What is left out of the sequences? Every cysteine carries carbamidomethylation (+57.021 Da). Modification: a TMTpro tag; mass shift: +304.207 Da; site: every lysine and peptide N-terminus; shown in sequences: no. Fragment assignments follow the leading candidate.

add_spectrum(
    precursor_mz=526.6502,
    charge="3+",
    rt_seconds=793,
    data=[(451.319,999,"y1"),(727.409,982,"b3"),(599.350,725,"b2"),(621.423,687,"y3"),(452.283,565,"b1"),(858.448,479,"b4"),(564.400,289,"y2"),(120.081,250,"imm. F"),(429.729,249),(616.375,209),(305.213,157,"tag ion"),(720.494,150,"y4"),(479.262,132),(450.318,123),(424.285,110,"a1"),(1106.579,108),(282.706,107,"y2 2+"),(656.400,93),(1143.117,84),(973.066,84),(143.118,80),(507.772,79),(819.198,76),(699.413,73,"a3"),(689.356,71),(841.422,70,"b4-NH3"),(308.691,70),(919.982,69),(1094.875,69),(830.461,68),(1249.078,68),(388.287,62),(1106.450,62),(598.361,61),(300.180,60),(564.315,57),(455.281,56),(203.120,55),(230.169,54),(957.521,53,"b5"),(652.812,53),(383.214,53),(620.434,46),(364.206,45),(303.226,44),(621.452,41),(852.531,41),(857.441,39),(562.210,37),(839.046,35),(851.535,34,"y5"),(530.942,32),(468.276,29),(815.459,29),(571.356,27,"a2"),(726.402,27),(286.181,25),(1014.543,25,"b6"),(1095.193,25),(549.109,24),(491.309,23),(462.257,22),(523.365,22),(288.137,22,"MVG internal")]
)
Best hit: FFQMVGLK
Confidence: 99%
Also possible: none in contention
Formula: C63[13C]14H122N12[15N]4O16S; Precursor mass error: -0.6 ppm; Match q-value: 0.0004; Source protein: Parvalbumin alpha (PVALB, P20472); Location: 30-37; Measured neutral mass: 1576.929 Da; Residues the ladder does not order: none

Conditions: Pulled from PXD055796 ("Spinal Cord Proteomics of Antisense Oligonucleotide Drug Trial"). The sample was obtained from Homo sapiens. Sample details: run type: fraction series; material: spinal cord tissue; extract: high-pH reversed-phase peptide fraction; fraction: 58. Protease used: trypsin. Setup: Orbitrap Astral, HCD.